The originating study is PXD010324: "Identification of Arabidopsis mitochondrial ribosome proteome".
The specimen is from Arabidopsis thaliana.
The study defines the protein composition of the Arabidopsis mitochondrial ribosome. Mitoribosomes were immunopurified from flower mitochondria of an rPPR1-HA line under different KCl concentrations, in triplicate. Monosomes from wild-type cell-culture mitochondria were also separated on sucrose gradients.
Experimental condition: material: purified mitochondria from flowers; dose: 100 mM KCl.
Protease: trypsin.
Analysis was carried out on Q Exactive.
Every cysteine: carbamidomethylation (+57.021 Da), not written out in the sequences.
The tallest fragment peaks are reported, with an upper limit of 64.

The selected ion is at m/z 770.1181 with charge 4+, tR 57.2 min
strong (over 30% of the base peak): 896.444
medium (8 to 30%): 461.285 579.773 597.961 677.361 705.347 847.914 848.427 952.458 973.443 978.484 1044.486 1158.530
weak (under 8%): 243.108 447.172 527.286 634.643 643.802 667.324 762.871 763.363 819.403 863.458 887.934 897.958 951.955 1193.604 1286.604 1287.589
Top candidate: TSEEKPTAEANQPGLDSESKDSVTDSAKR
Posterior probability: 0.99
Molecular formula: C124H205N37O54 | Calculated monoisotopic mass: 3076.4433 Da | Mass error: +0.0 ppm | Bond coverage: 14 of 28 | Measured neutral mass: 3076.443 Da | Residues the ladder does not order: T1-E4, K5-E9, S17-E18, S19-K20, S22-V23, T24-D25, S26-R29
Identified fragments:
243.108,int. NQ
447.172,b4
461.285,y4
579.773,b11^2
597.961,y17^3
643.802,b12^2
677.361,y6
705.347,y13^2
762.871,y14^2
819.403,y15^2
847.914,y16^2
863.458,y8
887.934,y17-17^2
896.444,y17^2
951.955,y18-17^2
973.443,b9
978.484,y9
1044.486,b10
1158.530,b11
1193.604,y11
1286.604,b12